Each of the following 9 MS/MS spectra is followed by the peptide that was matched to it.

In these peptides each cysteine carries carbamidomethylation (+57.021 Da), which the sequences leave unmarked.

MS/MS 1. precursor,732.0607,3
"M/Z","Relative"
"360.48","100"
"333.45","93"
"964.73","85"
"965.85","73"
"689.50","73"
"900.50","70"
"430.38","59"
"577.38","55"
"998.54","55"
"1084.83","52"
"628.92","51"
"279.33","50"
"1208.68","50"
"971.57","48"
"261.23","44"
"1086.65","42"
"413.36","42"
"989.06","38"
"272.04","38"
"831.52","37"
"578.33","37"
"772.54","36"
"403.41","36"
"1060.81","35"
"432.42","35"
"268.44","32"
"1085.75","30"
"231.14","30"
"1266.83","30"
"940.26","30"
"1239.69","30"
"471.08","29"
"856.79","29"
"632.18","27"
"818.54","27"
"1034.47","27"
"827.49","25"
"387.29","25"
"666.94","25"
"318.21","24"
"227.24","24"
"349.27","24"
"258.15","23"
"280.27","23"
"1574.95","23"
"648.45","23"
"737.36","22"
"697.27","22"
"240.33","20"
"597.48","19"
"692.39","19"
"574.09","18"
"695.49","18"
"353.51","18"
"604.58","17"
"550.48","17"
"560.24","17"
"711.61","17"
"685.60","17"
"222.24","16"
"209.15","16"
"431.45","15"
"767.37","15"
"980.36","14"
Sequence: KHIYREHFQHVAAPYVAK [high, 99%]
Modifications: none
Calculated mass: 2193.1596 Da
Error: +0.3 ppm
Share of listed intensity explained: 20%
Bond coverage: 8 of 17
Species: Gallus gallus
Precursor neutral mass: 2193.160 Da
Assigned peaks: 272.04 = b4++ | 360.48 = y7++ | 560.24 = y5-NH3 | 577.38 = y5 | 648.45 = y6 | 818.54 = y8 | 827.49 = b6 | 964.73 = b7 or y16++ | 980.36 = b16-H2O++ or b16-NH3++ | 989.06 = b16++ | 1239.69 = b9

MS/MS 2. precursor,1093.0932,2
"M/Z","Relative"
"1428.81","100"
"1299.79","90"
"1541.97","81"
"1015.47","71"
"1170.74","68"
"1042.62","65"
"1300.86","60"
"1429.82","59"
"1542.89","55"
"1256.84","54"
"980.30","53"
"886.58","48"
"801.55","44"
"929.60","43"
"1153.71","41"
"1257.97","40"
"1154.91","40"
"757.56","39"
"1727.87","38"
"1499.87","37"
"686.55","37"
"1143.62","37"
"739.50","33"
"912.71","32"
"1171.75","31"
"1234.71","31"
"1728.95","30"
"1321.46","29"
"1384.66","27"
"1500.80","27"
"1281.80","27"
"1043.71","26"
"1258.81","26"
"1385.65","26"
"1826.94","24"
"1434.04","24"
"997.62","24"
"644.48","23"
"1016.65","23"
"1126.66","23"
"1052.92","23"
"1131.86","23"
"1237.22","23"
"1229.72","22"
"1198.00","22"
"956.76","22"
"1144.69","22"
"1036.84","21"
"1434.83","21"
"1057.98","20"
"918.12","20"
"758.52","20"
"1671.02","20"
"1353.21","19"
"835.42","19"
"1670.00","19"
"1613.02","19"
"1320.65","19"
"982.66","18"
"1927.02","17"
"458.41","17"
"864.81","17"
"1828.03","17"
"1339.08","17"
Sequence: LLCEKLEEQLQDLDVVLK [high, 99%]
Modifications: only the fixed ones
Calculated mass: 2184.1712 Da
Error: +0.3 ppm
Share of listed intensity explained: 77%
Bond coverage: 14 of 17
Species: Gallus gallus
Precursor neutral mass: 2184.172 Da
Assigned peaks: 458.41 = y4 | 644.48 = b5 | 686.55 = y6 | 739.50 = b6-H2O | 757.56 = b6 | 758.52 = b6 M+1 | 801.55 = y7 | 886.58 = b7 | 929.60 = y8 | 980.30 = y16++ | 997.62 = b8-H2O | 1015.47 = b8 | 1016.65 = b8 M+1 | 1036.84 = y17++ | 1042.62 = y9 | 1043.71 = y9 M+1 | 1126.66 = b9-NH3 | 1143.62 = b9 | 1144.69 = b9 M+1 | 1153.71 = y10-NH3 | 1170.74 = y10 | 1171.75 = y10 M+1 | 1256.84 = b10 | 1257.97 = b10 M+1 | 1281.80 = y11-H2O | 1299.79 = y11 | 1300.86 = y11 M+1 | 1384.66 = b11 | 1385.65 = b11 M+1 | 1428.81 = y12 | 1429.82 = y12 M+1 | 1499.87 = b12 | 1500.80 = b12 M+1 | 1541.97 = y13 | 1542.89 = y13 M+1 | 1613.02 = b13 | 1670.00 = y14 | 1671.02 = y14 M+1 | 1727.87 = b14 | 1728.95 = b14 M+1 | 1826.94 = b15 | 1828.03 = b15 M+1

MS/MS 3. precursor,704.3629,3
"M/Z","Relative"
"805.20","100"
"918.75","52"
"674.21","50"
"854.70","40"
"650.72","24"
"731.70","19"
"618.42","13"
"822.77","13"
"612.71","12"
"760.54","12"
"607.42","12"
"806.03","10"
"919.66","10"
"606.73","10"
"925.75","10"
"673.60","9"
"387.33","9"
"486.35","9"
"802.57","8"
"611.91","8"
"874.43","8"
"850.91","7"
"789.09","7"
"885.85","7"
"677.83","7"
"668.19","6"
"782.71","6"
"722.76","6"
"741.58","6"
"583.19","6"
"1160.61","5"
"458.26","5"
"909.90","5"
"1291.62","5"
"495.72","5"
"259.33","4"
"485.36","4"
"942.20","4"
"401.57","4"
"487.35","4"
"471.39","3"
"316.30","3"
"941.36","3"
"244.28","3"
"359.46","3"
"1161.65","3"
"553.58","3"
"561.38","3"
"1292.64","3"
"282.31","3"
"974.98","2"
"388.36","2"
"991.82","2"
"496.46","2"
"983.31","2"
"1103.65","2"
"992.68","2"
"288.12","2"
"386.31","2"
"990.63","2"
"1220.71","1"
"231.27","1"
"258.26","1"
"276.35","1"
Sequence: QFGAVFQLDDGMLAFARPK [high, 99%]
Modifications: none
Calculated mass: 2110.0670 Da
Error: -0.1 ppm
Share of listed intensity explained: 56%
Bond coverage: 11 of 18
Species: Gallus gallus
Precursor neutral mass: 2110.067 Da
Assigned peaks: 244.28 = y2 | 387.33 = b4-NH3 | 388.36 = b4-NH3 M+1 | 471.39 = y4 | 485.36 = b5-H2O | 486.35 = b5-NH3 | 487.35 = b5-NH3 M+1 | 553.58 = y10++ | 561.38 = b10++ | 612.71 = y17+++ | 618.42 = y5 | 731.70 = y13++ | 760.54 = b7-H2O | 802.57 = y7 | 805.20 = y14++ | 854.70 = y15++ | 874.43 = b8-NH3 | 918.75 = y17++ | 925.75 = b17-H2O++ | 990.63 = y9 | 1103.65 = b10-H2O | 1160.61 = b11-H2O | 1161.65 = b11-H2O M+1 | 1220.71 = y11 | 1291.62 = b12-H2O

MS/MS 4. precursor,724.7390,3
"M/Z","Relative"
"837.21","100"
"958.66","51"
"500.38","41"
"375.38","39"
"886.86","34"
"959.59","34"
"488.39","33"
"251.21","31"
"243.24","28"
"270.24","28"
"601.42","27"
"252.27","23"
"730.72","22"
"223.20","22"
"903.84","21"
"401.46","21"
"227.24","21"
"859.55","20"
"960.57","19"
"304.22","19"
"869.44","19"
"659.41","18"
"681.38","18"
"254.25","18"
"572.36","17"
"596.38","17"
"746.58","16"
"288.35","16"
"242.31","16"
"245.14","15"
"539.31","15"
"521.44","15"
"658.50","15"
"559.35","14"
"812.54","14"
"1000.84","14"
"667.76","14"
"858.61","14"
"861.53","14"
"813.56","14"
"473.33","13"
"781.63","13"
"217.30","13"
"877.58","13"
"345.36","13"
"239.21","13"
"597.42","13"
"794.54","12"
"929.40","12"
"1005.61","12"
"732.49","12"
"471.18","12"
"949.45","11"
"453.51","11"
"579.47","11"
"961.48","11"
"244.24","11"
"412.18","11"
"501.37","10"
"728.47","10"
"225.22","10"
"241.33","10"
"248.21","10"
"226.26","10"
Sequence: SSLLVGGLKPQYAQELLAER [high, 99%]
Modifications: none
Calculated mass: 2171.1950 Da
Error: +0.1 ppm
Share of listed intensity explained: 30%
Bond coverage: 8 of 19
Species: Gallus gallus
Precursor neutral mass: 2171.195 Da
Assigned peaks: 270.24 = b3-H2O | 304.22 = y2 | 375.38 = y3 | 488.39 = y4 | 500.38 = b5 | 501.37 = b5 M+1 | 601.42 = y5 | 659.41 = y11++ | 837.21 = y15++ | 858.61 = y7 | 886.86 = y16++

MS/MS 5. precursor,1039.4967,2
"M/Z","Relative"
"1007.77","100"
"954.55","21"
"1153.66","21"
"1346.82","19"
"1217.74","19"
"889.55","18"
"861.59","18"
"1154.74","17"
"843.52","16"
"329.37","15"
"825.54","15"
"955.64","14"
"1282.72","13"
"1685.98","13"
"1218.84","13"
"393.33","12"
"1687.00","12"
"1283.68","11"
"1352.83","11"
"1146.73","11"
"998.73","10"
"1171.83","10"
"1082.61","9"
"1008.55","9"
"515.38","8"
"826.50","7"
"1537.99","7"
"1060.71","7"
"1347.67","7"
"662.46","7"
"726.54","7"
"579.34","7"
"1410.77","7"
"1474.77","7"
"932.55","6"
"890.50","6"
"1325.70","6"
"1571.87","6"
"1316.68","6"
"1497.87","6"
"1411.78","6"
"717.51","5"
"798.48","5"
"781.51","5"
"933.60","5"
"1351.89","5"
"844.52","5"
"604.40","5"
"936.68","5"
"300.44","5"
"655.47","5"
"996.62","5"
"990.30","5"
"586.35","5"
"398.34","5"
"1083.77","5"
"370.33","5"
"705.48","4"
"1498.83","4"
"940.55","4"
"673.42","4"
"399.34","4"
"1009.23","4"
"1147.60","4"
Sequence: GLGTSTSKEAKEYFADM[+15.9949]AR [high, 99%]
Modifications: oxidation on M17
Calculated mass: 2076.9786 Da
Error: +0.1 ppm
Share of listed intensity explained: 43%
Bond coverage: 12 of 18
Species: Gallus gallus
Precursor neutral mass: 2076.979 Da
Assigned peaks: 329.37 = b4 | 393.33 = y3 | 398.34 = b5-H2O | 579.34 = y5 | 586.35 = b7-H2O | 604.40 = b7 | 726.54 = y6 | 781.51 = y13++ | 843.52 = b9-H2O or b16++ | 861.59 = b9 | 889.55 = y7 | 890.50 = y7 M+1 | 932.55 = b10 | 954.55 = y17++ | 1060.71 = b11 | 1146.73 = y9 | 1147.60 = y9 M+1 | 1171.83 = b12-H2O | 1217.74 = y10 | 1218.84 = y10 M+1 | 1346.82 = y11 | 1347.67 = y11 M+1 | 1352.83 = b13 | 1474.77 = y12 | 1685.98 = b16 | 1687.00 = b16 M+1

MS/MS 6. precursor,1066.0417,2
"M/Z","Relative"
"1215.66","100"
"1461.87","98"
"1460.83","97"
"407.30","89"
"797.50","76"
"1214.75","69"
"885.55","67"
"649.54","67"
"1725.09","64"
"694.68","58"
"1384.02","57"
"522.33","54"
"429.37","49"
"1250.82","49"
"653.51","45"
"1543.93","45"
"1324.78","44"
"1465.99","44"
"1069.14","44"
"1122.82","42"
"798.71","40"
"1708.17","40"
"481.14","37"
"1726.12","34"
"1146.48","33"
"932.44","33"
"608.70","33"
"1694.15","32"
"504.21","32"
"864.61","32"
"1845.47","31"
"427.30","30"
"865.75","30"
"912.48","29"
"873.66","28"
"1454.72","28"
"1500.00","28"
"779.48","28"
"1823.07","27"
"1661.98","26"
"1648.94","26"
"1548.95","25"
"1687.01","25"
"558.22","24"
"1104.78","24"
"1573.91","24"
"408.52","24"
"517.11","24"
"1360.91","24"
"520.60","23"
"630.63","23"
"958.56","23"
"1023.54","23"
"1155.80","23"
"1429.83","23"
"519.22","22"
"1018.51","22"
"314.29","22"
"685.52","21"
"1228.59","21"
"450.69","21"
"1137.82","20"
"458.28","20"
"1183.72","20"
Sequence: TLTELIMDAEEHVKNPYK [high, 99%]
Modifications: none
Calculated mass: 2130.0667 Da
Error: +1.0 ppm
Share of listed intensity explained: 33%
Bond coverage: 8 of 17
Species: Gallus gallus
Precursor neutral mass: 2130.069 Da
Assigned peaks: 407.30 = y3 | 427.30 = b4-H2O | 558.22 = b5 | 649.54 = y5 | 653.51 = b6-H2O | 885.55 = y7 | 1214.75 = y10 | 1228.59 = b11-H2O | 1384.02 = b12 | 1460.83 = y12 | 1461.87 = y12 M+1 | 1573.91 = y13 | 1687.01 = y14 | 1725.09 = b15 | 1726.12 = b15 M+1

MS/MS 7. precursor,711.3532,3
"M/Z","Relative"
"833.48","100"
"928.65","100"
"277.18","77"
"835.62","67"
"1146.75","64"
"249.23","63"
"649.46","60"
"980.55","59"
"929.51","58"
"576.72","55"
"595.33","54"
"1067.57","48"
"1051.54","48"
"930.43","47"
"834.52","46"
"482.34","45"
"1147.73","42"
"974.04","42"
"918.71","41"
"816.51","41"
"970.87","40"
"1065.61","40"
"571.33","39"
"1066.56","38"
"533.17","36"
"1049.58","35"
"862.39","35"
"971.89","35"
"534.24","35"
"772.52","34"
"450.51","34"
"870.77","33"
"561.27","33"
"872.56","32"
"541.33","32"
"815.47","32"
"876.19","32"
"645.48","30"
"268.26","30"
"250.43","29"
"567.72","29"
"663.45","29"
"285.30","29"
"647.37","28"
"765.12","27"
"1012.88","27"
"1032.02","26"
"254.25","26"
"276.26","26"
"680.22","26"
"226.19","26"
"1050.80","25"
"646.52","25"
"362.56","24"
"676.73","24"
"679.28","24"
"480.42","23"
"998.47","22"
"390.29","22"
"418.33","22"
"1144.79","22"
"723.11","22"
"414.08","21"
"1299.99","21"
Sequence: SVQREQSLHSFHTLFCR [fairly high, 90%]
Modifications: only the fixed ones
Calculated mass: 2131.0381 Da
Error: -0.2 ppm
Share of listed intensity explained: 31%
Bond coverage: 8 of 16
Precursor neutral mass: 2131.038 Da
Assigned peaks: 482.34 = y3 | 533.17 = b9++ | 576.72 = b10++ | 595.33 = y4 | 649.46 = y15+++ | 679.28 = y5-NH3 | 815.47 = b7 | 833.48 = y6 | 834.52 = y6 M+1 | 928.65 = b8 | 929.51 = b8 M+1 | 980.55 = y7 | 1065.61 = b9 | 1067.57 = y8

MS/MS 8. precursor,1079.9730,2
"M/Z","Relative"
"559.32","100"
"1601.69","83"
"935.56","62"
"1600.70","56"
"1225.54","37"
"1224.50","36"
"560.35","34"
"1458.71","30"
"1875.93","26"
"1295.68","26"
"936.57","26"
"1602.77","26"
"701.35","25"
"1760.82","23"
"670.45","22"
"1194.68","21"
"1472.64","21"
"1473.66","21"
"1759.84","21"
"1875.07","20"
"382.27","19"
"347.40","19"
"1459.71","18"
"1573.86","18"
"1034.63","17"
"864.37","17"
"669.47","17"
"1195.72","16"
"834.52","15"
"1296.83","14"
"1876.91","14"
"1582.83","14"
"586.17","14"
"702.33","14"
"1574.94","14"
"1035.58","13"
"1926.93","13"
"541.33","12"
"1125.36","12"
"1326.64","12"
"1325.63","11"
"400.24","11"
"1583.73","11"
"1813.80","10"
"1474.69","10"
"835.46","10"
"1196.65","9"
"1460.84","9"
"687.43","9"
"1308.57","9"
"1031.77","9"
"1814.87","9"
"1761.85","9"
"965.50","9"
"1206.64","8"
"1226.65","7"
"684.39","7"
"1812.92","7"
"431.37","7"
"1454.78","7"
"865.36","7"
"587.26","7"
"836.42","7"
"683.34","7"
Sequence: HFDGEDYTCVTFQPDLSK [high, 99%]
Modifications: only the fixed ones
Calculated mass: 2157.9313 Da
Error: +0.1 ppm
Share of listed intensity explained: 72%
Bond coverage: 11 of 17
Species: Gallus gallus
Precursor neutral mass: 2157.931 Da
Assigned peaks: 347.40 = y3 | 382.27 = b3-H2O | 400.24 = b3 | 541.33 = y5-H2O | 559.32 = y5 | 560.35 = y5 M+1 | 586.17 = b5 | 587.26 = b5 M+1 | 669.47 = y6-H2O | 670.45 = y6-NH3 | 683.34 = b6-H2O | 684.39 = b6-NH3 | 687.43 = y6 | 701.35 = b6 | 702.33 = b6 M+1 | 834.52 = y7 | 835.46 = y7 M+1 | 864.37 = b7 | 865.36 = b7 M+1 | 935.56 = y8 | 936.57 = y8 M+1 | 965.50 = b8 | 1034.63 = y9 | 1035.58 = y9 M+1 | 1125.36 = b9 | 1194.68 = y10 | 1195.72 = y10 M+1 | 1206.64 = b10-H2O | 1224.50 = b10 | 1295.68 = y11 | 1296.83 = y11 M+1 | 1325.63 = b11 | 1326.64 = b11 M+1 | 1454.78 = b12-H2O | 1458.71 = y12 | 1459.71 = y12 M+1 | 1472.64 = b12 | 1473.66 = b12 M+1 | 1573.86 = y13 | 1574.94 = y13 M+1 | 1600.70 = b13 | 1759.84 = y15 | 1760.82 = y15 M+1 | 1812.92 = b15

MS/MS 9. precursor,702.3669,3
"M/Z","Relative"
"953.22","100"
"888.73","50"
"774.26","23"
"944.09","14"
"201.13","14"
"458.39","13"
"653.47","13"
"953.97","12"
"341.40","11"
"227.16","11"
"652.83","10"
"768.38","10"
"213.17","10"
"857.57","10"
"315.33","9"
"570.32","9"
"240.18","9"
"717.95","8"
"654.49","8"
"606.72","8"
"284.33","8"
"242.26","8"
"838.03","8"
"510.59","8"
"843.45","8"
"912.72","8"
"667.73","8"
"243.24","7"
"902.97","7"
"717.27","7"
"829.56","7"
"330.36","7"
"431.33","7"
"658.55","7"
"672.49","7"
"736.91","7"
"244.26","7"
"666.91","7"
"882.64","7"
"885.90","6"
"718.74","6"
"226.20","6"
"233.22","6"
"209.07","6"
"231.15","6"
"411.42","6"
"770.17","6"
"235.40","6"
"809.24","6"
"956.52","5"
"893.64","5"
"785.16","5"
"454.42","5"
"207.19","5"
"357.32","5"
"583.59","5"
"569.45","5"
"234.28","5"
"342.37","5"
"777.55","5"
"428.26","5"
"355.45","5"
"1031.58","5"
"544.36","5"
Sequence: SLETQLEFADQQLRELGK [fairly high, 90%]
Modifications: none
Calculated mass: 2104.0800 Da
Error: -0.6 ppm
Share of listed intensity explained: 42%
Bond coverage: 7 of 17
Precursor neutral mass: 2104.079 Da
Assigned peaks: 201.13 = b2 | 330.36 = b3 | 428.26 = y4-H2O | 431.33 = b4 | 570.32 = y10-H2O++ | 652.83 = y11++ | 672.49 = b6 | 774.26 = y13++ | 838.03 = y14++ | 843.45 = y7 | 888.73 = y15++ | 944.09 = y16-H2O++ | 953.22 = y16++

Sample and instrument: The origin of the sample is Gallus gallus. The study uses SILAC-based quantitative proteomics to characterise the protein composition of the mitotic chromosome scaffold in chicken cells. Heavy-labelled (Arg10/Lys8) and light samples are mixed and measured together, so each run holds several conditions. The proteins had been digested by trypsin. Spectra were acquired on LTQ Orbitrap Velos. MS2 resolution: low (0.5 m/z tolerance).